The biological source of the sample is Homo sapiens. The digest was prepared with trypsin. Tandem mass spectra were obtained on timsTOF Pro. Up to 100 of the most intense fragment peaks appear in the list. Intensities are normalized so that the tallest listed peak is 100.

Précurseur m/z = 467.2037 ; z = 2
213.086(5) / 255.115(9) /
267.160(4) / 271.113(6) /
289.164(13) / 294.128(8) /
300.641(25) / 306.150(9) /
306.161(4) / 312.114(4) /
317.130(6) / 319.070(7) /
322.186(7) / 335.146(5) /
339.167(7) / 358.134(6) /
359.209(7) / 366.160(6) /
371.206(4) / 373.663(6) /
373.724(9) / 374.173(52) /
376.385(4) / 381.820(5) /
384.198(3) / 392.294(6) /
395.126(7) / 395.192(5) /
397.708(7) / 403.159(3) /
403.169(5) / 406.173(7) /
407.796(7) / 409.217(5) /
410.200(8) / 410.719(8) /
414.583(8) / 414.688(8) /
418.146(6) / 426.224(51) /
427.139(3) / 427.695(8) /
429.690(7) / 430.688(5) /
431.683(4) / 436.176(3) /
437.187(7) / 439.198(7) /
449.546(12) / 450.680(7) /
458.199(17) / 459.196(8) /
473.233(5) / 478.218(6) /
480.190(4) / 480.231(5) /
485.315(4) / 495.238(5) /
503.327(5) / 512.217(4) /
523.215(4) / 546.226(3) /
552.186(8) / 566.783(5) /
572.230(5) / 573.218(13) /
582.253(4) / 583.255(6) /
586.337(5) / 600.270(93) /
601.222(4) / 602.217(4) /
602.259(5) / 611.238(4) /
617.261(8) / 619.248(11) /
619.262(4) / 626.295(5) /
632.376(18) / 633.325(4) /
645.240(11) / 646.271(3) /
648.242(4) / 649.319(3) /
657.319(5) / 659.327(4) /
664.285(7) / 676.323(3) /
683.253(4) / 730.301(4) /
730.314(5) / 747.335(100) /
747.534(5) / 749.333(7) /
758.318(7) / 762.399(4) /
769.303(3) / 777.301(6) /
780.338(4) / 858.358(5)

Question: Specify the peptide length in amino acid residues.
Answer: 7 residues long.

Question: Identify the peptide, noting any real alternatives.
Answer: GEFC(+71.04)HNR
Chance of being right: 90%

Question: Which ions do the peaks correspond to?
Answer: 289.16 is y2; 300.64 is y4 2+; 306.15 is a3; 312.11 is int. C(+71.04)H; 374.17 is y5 2+; 426.22 is y3; 429.69 is y6-H2O 2+; 458.20 is prec-H2O 2+; 600.27 is y4; 645.24 is b5; 730.31 is y5-NH3; 747.34 is y5; 858.36 is y6-H2O

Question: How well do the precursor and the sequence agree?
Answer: Taking 467.2034 as the calculated m/z, the error equals +0.6 ppm.

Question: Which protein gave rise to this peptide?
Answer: Ubiquitin-like modifier-activating enzyme 1 (UBA1, P22314), residues 176 to 182.

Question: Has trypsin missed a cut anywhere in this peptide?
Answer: None were missed.

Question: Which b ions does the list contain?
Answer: b5.